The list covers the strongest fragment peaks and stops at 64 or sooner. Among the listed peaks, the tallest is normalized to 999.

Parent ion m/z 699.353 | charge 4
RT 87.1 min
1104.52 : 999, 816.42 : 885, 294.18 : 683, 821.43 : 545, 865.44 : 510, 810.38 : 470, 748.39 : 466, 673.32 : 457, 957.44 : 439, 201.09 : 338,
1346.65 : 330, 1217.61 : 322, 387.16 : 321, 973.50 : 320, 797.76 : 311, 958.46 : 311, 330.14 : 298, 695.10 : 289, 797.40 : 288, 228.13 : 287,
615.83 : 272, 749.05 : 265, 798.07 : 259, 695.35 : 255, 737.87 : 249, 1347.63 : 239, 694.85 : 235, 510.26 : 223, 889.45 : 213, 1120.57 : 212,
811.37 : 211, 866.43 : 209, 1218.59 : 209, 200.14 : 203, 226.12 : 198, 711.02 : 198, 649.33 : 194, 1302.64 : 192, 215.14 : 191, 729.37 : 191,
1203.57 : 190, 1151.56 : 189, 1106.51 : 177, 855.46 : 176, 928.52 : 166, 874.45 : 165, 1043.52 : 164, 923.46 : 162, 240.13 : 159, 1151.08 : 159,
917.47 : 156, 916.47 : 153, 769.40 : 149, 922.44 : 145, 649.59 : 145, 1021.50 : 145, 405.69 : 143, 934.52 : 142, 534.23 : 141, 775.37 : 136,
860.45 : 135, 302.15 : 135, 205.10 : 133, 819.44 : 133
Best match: EAFGFIERGDVVKEIFFHYSEFK, probability 99%
Molecular formula: C134H188N30O36
Cleavages seen: 13 of 22
Protein: Cold shock domain-containing protein E1 (Csde1, Q91W50)
Residues: 195-217
Taxon: Mus musculus
Order not fixed by the main ion series: E1-A2, I6-V12, S20-E21, F22-K23
Fragment assignments: 201.09 b2, 205.10 internal FG, 294.18 y2, 330.14 b3-H2O, 387.16 b4-H2O, 405.69 y6++, 510.26 y4, 534.23 b5-H2O, 649.33 y21++++, 673.32 y5, 694.85 precursor-H2O++++, 695.10 precursor-NH3++++, 695.35 precursor-NH3++++ isotope, 737.87 y11++, 748.39 y18+++, 797.40 y19+++, 810.38 y6, 816.42 y20+++, 865.44 y21+++, 957.44 y7, 1104.52 y8, 1203.57 b11-H2O, 1217.61 y9, 1302.64 b12-H2O, 1346.65 y10

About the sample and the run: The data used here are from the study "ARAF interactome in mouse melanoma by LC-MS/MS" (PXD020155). The origin of the sample is Mus musculus. Experimental condition: strain: NRAS-mutated mouse melanoma cells; material: cultured melanoma cells; medium: HAM F-12 with 10% fetal bovine serum; extract: anti-ARAF immunoprecipitation, on-bead tryptic digest. The digest was prepared with trypsin. Acquisition: HCD on Q Exactive HF-X.